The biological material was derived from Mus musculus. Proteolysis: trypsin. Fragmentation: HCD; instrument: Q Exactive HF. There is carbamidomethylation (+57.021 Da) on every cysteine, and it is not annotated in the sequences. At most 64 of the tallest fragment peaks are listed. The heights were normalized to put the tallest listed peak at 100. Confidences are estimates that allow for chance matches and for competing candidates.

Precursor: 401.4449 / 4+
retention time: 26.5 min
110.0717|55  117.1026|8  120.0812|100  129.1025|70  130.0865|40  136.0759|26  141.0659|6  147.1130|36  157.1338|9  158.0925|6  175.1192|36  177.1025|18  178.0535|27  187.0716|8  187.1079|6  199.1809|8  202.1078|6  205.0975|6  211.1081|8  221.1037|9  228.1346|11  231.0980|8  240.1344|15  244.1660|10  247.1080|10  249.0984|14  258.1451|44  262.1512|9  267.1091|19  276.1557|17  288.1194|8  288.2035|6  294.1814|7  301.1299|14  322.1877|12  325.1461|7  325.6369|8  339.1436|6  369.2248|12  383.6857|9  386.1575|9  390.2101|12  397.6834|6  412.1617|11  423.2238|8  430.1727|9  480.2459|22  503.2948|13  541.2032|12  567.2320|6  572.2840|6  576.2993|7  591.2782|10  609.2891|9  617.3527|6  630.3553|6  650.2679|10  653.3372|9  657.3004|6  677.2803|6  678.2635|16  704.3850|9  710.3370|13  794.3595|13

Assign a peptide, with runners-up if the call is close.
VQYHEHVTEGFEK (high)

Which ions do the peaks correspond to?
imm H 110.07, imm F 120.08, y1-H2O 129.10, y1-NH3 130.09, imm Y 136.08, y1 147.11, int GF-CO 177.10, int EG 187.07, int GF 205.10, b2-NH3 211.11, b2 228.13, int TE 231.10, int HE-H2O 249.10, y2-H2O 258.15, int HE 267.11, y2 276.16, int TEG 288.12, int YH 301.13, b6^2 397.68, int YHE-H2O 412.16, y3 423.22, int YHE 430.17, y4 480.25, int YHEH 567.23, y5-H2O 591.28, y5 609.29, b5 657.30, y6 710.34, b6 794.36

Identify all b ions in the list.
b2, b5 and b6.